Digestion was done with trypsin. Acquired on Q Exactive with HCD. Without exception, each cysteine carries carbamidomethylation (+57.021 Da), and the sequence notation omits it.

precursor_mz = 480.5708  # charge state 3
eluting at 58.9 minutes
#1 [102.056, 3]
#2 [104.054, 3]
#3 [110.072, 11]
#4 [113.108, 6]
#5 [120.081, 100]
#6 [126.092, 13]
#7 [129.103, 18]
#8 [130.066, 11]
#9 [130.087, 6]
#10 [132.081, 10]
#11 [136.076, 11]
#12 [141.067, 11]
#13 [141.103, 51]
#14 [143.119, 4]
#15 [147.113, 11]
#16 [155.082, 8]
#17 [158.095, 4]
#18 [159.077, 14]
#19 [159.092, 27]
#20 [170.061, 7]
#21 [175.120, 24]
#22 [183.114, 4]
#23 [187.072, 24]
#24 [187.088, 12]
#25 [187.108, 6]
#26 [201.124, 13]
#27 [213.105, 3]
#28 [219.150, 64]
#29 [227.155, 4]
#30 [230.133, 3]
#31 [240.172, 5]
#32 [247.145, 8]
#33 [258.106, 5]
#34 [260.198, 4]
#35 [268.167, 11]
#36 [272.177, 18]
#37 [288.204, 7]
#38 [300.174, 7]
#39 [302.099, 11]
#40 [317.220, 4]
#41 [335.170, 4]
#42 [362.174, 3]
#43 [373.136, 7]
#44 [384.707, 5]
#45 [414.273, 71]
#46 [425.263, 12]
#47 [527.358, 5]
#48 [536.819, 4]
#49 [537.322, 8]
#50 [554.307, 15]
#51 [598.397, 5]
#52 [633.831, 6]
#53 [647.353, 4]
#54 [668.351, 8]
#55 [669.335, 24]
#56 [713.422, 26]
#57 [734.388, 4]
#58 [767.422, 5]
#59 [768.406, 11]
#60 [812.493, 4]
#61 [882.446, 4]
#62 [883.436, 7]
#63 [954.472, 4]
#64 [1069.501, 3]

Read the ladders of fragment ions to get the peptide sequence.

The 3+ precursor ion, m/z 480.5708, has neutral mass 1438.691 Da.

y ions read from the C-terminal end; the starting point is water plus a proton (19.018):
y1 175.120: +156.102 = R
y2 288.204: +113.084 = L/I
y3 425.263: +137.059 = H
y4 554.307: +129.044 = E
y5 669.335: +115.028 = a gap consistent with D
y6 768.406: +99.071 = V
y7 883.436: +115.030 = D
y8 954.472: +71.036 = A
y9 1069.501: +115.029 = D
Delta (MH+ - last y): 370.20 = a gap, left open

What the steps support is [gap 370.20]DADV[gap 115.028]EHLR; they leave the rest open. Mass does not tell L from I, so L stands for either.

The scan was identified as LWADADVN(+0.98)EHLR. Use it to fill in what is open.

370.20 = LWA (calculated 370.200)
115.028 = N(+0.98) (calculated 115.027)
Its calculated mass is 1438.684 Da, and the precursor gives 1438.691.

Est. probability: 98%
Explained peaks:
102.06  imm. E
110.07  imm. H
158.10  y1-17
159.09  imm. W
175.12  y1
272.18  a2
288.20  y2
300.17  b2
302.10  int DAD
335.17  y5^2+
373.14  int ADAD
384.71  y6^2+
425.26  y3
554.31  y4
669.34  y5
768.41  y6
883.44  y7
954.47  y8
1069.50  y9